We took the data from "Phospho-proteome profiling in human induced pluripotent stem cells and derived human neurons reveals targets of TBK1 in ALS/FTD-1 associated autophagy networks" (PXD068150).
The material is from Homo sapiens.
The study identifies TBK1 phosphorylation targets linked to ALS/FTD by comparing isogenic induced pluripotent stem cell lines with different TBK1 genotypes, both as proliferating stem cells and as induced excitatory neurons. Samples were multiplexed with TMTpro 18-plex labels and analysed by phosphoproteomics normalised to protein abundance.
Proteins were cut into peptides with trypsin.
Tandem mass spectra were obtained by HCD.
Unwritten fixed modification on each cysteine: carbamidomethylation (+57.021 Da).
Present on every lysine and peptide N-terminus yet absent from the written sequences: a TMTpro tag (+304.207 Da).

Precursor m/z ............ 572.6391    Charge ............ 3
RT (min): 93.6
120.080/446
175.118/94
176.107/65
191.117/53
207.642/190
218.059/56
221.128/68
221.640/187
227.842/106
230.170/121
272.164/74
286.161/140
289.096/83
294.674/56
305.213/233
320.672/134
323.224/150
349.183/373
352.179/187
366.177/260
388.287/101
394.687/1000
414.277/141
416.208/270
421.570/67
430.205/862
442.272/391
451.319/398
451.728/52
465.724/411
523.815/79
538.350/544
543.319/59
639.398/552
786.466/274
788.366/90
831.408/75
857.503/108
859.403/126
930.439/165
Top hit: HECGAAFTSK [firm]
PTMs: only the fixed ones
Elemental formula: C62[13C]14H120N16[15N]4O22S
Monoisotopic mass: 1714.8958 Da
Precursor error: -0.2 ppm
Bond coverage: 9 of 9
What each peak is: 451.319 is y1; 538.350 is y2; 639.398 is y3; 786.466 is y4; 857.503 is y5; 442.272 is b1; 221.640 is b1++; 286.161 is b2++; 366.177 is b3++; 788.366 is b4; 394.687 is b4++; 859.403 is b5; 430.205 is b5++; 930.439 is b6; 465.724 is b6++; 414.277 is a1; 543.319 is a2; 831.408 is a5; 218.059 is CG internal; 289.096 is CGA internal; 120.080 is immonium F; 305.213 is whole tag